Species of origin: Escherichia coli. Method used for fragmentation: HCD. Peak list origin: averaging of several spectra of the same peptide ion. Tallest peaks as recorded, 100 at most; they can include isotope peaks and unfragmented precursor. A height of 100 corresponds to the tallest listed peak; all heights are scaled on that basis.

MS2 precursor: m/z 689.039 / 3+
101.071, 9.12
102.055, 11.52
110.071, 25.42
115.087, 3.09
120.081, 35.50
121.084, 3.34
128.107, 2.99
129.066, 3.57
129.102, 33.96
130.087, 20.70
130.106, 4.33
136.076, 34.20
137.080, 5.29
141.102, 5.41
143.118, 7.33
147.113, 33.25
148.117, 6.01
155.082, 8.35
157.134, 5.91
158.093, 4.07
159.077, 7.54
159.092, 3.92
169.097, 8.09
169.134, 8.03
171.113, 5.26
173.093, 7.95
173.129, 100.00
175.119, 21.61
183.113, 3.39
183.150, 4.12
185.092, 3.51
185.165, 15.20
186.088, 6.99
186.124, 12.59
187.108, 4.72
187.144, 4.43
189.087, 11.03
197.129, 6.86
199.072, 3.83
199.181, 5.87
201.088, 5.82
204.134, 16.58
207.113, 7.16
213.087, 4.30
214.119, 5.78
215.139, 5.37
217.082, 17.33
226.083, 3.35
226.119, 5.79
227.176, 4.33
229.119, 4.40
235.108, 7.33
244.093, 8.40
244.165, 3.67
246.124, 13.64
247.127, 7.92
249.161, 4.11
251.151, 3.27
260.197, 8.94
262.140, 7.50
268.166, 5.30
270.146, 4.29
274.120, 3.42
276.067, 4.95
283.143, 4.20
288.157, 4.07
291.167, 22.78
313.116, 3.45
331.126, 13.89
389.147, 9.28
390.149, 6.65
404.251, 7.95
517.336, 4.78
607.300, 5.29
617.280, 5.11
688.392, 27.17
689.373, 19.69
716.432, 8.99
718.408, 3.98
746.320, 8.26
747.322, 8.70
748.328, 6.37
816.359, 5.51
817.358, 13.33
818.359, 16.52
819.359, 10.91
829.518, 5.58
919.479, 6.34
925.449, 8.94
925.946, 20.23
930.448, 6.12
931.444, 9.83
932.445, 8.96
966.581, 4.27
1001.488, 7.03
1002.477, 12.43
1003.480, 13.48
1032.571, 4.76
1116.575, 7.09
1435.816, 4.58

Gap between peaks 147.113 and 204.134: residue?
For a gap of 57.021, the match is glycine (G), with residue mass 57.021.

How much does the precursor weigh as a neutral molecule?
Applying (m/z − 1.00728) × 3 yields 2064.095 Da.

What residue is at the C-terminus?
Lysine (K).

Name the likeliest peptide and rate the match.
SISENVGALNNHLAQLLSGK (secure, 99%)

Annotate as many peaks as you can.
147.11 is y1 | 204.13 is y2 | 291.17 is y3 | 404.25 is y4 | 517.34 is y5 | 716.43 is y7 | 829.52 is y8 | 966.58 is y9 | 1435.82 is y14 | 718.41 is y14++ | 288.16 is b3 | 129.10 is y1-H2O | 130.09 is y1-NH3 | 186.12 is y2-H2O | 187.11 is y2-NH3 | 183.11 is b2-H2O | 270.15 is b3-H2O | 173.13 is a2 | 313.12 is internal SEN-H2O | 331.13 is internal SEN | 101.07 is immonium Q | 102.06 is immonium E | 110.07 is immonium H | 130.11 is y1-H2O isotope | 148.12 is y1 isotope

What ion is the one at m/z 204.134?
Assignment for m/z 204.134: y2, i.e. the last 2 residues (GK), charge 1+.

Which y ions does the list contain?
y1, y2, y3, y4, y5, y7, y8, y9 and y14.

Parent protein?
1-deoxy-D-xylulose-5-phosphate synthase (dxs, P77488), residues 184 to 203.

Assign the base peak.
m/z 173.129 = a2; the first 2 residues (SI), charge 1+, minus CO.